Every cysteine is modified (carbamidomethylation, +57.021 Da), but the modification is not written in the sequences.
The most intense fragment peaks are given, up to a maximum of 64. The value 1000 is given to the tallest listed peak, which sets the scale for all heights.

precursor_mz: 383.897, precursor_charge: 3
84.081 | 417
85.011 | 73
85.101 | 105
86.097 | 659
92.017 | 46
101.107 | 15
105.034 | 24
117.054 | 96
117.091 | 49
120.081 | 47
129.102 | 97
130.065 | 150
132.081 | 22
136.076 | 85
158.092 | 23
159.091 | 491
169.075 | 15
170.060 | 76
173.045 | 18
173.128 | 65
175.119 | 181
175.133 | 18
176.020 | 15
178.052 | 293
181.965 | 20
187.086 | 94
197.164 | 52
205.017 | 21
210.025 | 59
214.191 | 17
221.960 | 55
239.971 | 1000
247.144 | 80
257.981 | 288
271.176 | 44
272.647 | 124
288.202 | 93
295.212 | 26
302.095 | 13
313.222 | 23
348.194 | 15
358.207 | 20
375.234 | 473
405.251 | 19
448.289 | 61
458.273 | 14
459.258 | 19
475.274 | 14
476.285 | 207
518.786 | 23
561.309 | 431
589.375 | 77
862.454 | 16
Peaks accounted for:
  84.081 immonium K-NH3
  86.097 immonium L/I
  101.107 a1
  136.076 immonium Y
  158.092 y1-NH3
  159.091 immonium W
  175.119 y1
  214.191 a2
  271.176 y2-NH3
  272.647 y4-NH3++
  288.202 y2
  295.212 b3-H2O
  313.222 b3
  348.194 LAY internal
  358.207 y3-NH3
  375.234 y3
  448.289 a4
  458.273 b4-H2O
  459.258 b4-NH3
  476.285 b4
  561.309 y4
Plausible peptides: {"KLAYIWSLR": "99%"}
Modified residues: none
Calculated monoisotopic mass: 1148.6706 Da
Intensity explained: 53%
Bonds covered: 6 of 8
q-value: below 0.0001
Protein: phosphoribosylglycinamide formyltransferase 1 (pvdF, Q9I184)
Location: 5-13
Neutral mass: 1148.669 Da
Order not fixed by the main ion series: K1-A3

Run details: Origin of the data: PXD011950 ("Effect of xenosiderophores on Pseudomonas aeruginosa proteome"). Sample organism: Pseudomonas aeruginosa PAO1. Recorded for this sample: strain: PAO1; material: cell lysate; medium: iron-starvation medium. The proteins underwent trypsin digestion. Spectrometer: Q Exactive.